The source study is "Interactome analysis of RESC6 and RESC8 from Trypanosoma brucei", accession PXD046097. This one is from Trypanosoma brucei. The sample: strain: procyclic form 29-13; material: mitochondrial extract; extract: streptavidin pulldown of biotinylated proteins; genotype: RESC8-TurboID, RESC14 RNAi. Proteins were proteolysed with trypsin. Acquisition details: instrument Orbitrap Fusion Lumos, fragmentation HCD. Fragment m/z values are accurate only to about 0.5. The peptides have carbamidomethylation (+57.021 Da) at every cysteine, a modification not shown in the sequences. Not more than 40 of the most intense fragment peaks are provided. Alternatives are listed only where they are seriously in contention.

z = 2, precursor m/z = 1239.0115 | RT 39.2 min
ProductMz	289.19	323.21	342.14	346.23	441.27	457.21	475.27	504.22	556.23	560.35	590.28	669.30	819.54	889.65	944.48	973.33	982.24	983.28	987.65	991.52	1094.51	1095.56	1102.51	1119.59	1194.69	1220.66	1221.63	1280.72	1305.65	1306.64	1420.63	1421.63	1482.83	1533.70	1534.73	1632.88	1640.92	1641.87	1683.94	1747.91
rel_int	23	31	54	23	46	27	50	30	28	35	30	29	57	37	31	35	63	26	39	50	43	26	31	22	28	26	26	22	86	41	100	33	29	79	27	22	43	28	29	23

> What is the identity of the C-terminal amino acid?
Lysine, symbol K.

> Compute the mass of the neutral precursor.
M = (m/z − 1.00728) × 2 = 2476.008 Da.

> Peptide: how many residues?
Its length is 25 residues.

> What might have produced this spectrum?
ASTEDPEDVIDGEQGDGGDDGEAAK
Est. probability: 99%

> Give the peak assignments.
- y(3)+, 289.19
- y(5)-H2O+, 457.21
- y(5)+, 475.27
- b(5)+, 504.22
- y(12)++, 560.35
- y(6)+, 590.28
- y(9)+, 819.54
- b(9)+, 944.48
- y(20)++, 987.65
- y(11)+, 991.52
- y(12)+, 1119.59
- y(24)-H2O++, 1194.69
- y(14)+, 1305.65
- y(14)+ M+1, 1306.64
- y(15)+, 1420.63
- y(15)+ M+1, 1421.63
- y(16)+, 1533.70
- y(16)+ M+1, 1534.73
- y(17)+, 1632.88
- y(18)+, 1747.91

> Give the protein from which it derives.
Methyltransferase (Tb11.02.2710, Q385R2), residues 423 to 447.